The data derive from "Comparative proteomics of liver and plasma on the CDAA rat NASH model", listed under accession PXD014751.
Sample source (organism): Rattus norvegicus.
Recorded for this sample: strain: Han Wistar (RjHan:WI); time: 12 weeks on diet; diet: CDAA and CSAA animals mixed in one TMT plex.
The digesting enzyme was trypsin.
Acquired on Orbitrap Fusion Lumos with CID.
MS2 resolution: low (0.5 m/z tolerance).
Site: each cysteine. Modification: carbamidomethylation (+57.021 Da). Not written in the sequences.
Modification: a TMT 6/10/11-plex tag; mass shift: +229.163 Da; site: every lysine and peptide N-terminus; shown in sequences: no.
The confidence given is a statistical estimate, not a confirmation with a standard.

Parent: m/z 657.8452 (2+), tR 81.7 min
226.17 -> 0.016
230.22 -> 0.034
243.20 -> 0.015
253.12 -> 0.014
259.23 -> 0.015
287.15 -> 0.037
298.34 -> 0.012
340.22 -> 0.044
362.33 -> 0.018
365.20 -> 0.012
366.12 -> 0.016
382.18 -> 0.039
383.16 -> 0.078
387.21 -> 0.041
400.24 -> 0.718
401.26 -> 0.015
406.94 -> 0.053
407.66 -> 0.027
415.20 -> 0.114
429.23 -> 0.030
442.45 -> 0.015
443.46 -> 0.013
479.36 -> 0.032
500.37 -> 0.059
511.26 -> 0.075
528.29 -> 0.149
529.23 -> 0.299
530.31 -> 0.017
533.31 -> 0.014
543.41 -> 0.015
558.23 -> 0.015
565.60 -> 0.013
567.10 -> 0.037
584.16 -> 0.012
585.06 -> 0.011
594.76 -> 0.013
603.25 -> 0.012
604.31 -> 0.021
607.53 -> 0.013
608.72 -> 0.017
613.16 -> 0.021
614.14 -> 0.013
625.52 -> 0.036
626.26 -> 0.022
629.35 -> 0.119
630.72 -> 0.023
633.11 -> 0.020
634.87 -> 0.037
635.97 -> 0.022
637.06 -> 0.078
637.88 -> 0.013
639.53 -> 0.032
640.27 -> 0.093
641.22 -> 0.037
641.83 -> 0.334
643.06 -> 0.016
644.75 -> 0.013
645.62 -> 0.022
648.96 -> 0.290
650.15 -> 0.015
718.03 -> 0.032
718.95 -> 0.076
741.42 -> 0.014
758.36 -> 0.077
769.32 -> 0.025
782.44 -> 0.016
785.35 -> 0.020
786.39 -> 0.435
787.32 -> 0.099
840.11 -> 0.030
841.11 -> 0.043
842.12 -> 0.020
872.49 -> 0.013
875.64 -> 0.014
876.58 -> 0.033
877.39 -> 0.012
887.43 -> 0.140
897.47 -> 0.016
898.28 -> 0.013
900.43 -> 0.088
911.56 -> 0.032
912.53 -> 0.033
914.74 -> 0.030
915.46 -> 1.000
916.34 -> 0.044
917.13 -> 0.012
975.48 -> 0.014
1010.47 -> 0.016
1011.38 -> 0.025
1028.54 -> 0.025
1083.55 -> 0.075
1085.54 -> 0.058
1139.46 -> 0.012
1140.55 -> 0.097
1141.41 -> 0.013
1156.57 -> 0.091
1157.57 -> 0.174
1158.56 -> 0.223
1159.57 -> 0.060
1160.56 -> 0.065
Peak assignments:
400.24,y4
529.23,y5 +E
787.32,y7 +EE
900.43,y8 +L
1028.54,y9 +Q
287.15,b1 +G
415.20,b2 +Q
528.29,b3 +L
786.39,b5 +EE
915.46,b6 +E
1083.55,b8 +PA
1140.55,b9 +G
382.18,y4-H2O
383.16,y4-NH3
1011.38,y9-NH3
387.21,a2
500.37,a3
629.35,a4
758.36,a5
887.43,a6
640.27,b4-NH3 or y6-H2O
648.96,precursor-H2O^2+
401.26,y4 isotope
530.31,y5 isotope
916.34,b6 isotope
1141.41,b9 isotope
Assignment: GQLEEEPAGR (confidence 99%)
Molecular formula: C52[13C]4H92N15[15N]O20
Precursor error: -1.5 ppm
Backbone bonds with an ion: 7 of 9
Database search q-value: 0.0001
Neutral mass: 1313.676 Da